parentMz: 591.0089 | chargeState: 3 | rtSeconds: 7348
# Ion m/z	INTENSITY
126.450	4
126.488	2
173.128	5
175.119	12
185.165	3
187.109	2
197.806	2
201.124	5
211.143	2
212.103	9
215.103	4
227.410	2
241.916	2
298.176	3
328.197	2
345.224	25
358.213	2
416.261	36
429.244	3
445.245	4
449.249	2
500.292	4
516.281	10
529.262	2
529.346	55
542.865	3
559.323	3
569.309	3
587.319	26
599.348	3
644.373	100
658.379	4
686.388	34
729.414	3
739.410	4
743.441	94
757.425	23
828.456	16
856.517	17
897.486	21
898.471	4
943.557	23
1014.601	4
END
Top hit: SPLFAAVAASLVDLAGLR
Confidence: confident
Mods: none; Elemental formula: C81H135N21O23; Calculated mass: 1770.0040 Da; Error: +0.5 ppm; Backbone bonds with an ion: 14 of 17; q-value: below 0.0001; Protein: catechol O-methyltransferase (SMACR_03043, A0A8S8ZNT0); Protein positions: 119-136; Protein's organism: Sordaria macrospora
Assignments: 175.12 = y1 | 345.22 = y3 | 416.26 = y4 | 529.35 = y5 | 644.37 = y6 | 743.44 = y7 | 856.52 = y8 | 943.56 = y9 | 1014.60 = y10 | 298.18 = b3 | 445.25 = b4 | 516.28 = b5 | 587.32 = b6 | 686.39 = b7 | 757.43 = b8 | 828.46 = b9 | 328.20 = y3-NH3 | 569.31 = b6-H2O | 739.41 = b8-H2O | 897.49 = b10-H2O | 559.32 = a6 | 173.13 = int. SL-CO | 187.11 = int. VD-CO | 201.12 = int. SL | 211.14 = int. PL | 215.10 = int. VD | 358.21 = int. PLF

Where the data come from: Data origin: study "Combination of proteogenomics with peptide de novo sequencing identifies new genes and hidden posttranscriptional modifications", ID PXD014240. The sample was obtained from Sordaria macrospora. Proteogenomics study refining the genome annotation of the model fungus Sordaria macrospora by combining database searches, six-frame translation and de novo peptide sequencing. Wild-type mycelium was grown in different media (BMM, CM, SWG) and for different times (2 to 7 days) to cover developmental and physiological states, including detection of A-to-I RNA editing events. The sample: strain: R19027 (wild type); genotype: wild type; genome: PRJNA391581; material: mycelium; time: 7 days; medium: BMM liquid medium; method: trypsin digestion, pH 8. The peptides result from digestion with trypsin.